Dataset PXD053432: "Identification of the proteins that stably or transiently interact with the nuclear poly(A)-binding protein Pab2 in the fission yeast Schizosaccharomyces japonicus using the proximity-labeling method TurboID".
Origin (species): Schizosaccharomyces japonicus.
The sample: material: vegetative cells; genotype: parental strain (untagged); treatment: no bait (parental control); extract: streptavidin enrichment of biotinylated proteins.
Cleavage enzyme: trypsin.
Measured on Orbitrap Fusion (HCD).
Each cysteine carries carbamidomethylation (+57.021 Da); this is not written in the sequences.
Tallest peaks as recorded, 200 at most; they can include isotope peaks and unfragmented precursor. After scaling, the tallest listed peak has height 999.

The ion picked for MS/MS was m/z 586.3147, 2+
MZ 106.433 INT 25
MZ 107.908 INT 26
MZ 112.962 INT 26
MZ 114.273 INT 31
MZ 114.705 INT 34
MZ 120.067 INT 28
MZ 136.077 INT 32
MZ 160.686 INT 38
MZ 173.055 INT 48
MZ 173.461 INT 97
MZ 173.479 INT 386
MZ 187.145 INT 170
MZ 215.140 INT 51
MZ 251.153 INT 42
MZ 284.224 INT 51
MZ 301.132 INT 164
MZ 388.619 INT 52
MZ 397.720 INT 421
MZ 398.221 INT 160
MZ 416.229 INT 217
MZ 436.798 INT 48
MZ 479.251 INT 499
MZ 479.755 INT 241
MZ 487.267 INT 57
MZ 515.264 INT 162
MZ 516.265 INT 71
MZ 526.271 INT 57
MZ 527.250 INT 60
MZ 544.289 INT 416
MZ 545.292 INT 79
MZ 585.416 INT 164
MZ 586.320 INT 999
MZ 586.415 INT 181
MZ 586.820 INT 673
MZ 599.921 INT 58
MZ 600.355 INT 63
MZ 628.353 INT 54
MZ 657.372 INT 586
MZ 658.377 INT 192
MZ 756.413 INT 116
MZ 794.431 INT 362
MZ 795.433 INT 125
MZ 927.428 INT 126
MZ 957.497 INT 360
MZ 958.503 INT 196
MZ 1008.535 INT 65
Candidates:
#1 TIYHIQPSGR, 99%
Formula: C52H82N16O15
Precursor error: +0.2 ppm
Share of listed intensity explained: 81%
Backbone bonds with an ion: 5 of 9
Protein: S-adenosylmethionine synthase (sam1, B6K4U6)
Protein positions: 229-238
Protein's organism: Schizosaccharomyces japonicus
Order not shown by the fragments: T1-I2, P7-R10
Peak labels:
y(4)	416.229
y(5)	544.289
y(6)	657.372
y(7)	794.431
y(7)^2+	397.720
y(8)	957.497
y(8)^2+	479.251
b(2)	215.140
b(4)	515.264
b(5)	628.353
b(6)	756.413
y(5)-18	526.271
a(2)	187.145
a(4)	487.267
a(5)	600.355
p^2+	586.320
internal HI	251.153
internal YH	301.132
Imm-Y	136.077
y(7)^2+ M+1	398.221
y(8)^2+ M+1	479.755
b(4) M+1	516.265
y(5) M+1	545.292
p^2+ M+1	586.820
y(6) M+1	658.377
y(7) M+1	795.433
y(8) M+1	958.503